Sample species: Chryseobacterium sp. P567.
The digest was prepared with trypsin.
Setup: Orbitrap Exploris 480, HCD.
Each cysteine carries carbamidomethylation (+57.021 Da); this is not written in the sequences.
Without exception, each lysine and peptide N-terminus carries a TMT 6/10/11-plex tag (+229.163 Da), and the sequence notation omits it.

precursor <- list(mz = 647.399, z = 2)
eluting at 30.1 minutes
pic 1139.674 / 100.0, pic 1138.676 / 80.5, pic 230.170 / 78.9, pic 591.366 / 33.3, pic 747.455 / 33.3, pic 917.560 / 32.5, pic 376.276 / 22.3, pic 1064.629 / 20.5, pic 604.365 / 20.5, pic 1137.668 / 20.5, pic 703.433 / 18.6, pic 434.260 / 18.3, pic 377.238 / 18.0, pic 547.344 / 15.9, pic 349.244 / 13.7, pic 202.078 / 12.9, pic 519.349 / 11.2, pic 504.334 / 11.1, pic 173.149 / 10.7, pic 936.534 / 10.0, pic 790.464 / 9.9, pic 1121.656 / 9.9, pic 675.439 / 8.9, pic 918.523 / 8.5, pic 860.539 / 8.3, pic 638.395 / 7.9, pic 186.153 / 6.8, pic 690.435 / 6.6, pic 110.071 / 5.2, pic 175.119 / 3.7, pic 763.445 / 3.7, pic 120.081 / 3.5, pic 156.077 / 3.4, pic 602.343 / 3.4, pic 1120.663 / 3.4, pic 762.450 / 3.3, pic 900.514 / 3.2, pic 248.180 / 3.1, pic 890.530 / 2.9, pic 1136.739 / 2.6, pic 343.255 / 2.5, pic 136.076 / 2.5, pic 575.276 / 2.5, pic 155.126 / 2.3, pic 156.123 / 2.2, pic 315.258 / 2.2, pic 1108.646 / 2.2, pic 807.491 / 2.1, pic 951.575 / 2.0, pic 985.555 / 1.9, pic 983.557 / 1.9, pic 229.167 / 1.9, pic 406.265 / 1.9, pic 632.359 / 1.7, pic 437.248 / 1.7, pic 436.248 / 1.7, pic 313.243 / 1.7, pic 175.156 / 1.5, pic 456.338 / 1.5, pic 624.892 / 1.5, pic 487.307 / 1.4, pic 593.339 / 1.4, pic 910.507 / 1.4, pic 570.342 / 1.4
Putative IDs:
#1 FGLGVSQK (high, 99%)
Bonds covered: 7 of 7
From protein: Copper-binding protein MbnP-like domain-containing protein (EU348_12590, A0A411DNM6)
Ions assigned: immonium F (120.081), tag ion (230.170), a1 (349.244), y1 (376.276), b1 (377.238), a2 (406.265), b2 (434.260), y2-NH3 (487.307), y2 (504.334), a3 (519.349), b3 (547.344), y3 (591.366), b4 (604.365), precursor-H2O(2+) (638.395), a5 (675.439), y4 (690.435), b5 (703.433), y5 (747.455), b6 (790.464), y6 (860.539), a7 (890.530), b7-H2O (900.514), y7 (917.560), b7 (918.523)